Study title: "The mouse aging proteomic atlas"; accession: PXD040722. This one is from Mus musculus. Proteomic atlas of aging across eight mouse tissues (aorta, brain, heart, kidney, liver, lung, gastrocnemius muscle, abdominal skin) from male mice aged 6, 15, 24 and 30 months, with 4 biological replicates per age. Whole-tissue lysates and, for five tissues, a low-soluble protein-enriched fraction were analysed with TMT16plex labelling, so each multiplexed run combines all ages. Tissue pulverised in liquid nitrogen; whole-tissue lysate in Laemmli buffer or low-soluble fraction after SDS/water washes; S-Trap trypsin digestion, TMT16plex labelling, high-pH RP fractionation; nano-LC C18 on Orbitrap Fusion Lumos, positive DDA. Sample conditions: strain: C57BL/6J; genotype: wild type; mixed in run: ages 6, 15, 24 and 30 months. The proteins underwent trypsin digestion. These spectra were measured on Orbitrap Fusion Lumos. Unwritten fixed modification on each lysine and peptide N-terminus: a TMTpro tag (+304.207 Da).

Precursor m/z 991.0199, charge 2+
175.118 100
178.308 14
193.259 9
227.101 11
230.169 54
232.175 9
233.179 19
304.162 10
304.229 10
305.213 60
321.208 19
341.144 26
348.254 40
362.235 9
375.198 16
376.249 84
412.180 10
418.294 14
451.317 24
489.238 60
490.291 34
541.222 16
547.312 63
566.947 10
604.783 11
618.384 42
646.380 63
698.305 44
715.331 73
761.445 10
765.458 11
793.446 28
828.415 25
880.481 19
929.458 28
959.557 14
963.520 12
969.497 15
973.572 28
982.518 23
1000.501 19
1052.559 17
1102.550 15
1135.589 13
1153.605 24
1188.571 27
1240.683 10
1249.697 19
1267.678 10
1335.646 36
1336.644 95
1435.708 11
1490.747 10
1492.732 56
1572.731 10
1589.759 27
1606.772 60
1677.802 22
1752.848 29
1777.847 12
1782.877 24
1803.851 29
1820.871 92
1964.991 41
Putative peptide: ANGVFSTATLPENAER
Confidence in the match: high
Modified residues: only the fixed ones | Theoretical neutral mass: 1980.0237 Da | Precursor mass error: +0.8 ppm | Matched intensity: 54% | Bonds covered: 14 of 15 | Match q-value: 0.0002 | Source protein: Tyrosine-protein phosphatase non-receptor type 14 (Ptpn14, Q62130) | Organism: Mus musculus | Stretches of unproven order: P11-E12
Annotation:
y1: 175.118
b1: 376.249
y6: 715.331
b3: 547.312
b4: 646.380
tag ion: 305.213
y4: 489.238
y6-NH3: 698.305
a4: 618.384
a1: 348.254
y12: 1335.646
b2: 490.291
y8: 929.458
b5: 793.446
y11: 1188.571
internal PEN: 341.144
y7: 828.415
b9: 1153.605
y9: 1000.501
b6: 880.481
b8: 1052.559
y3: 375.198
internal PENAE: 541.222
b9-H2O: 1135.589
b7-H2O: 963.520
a5: 765.458
internal PE: 227.101
y2: 304.162
internal PENA: 412.180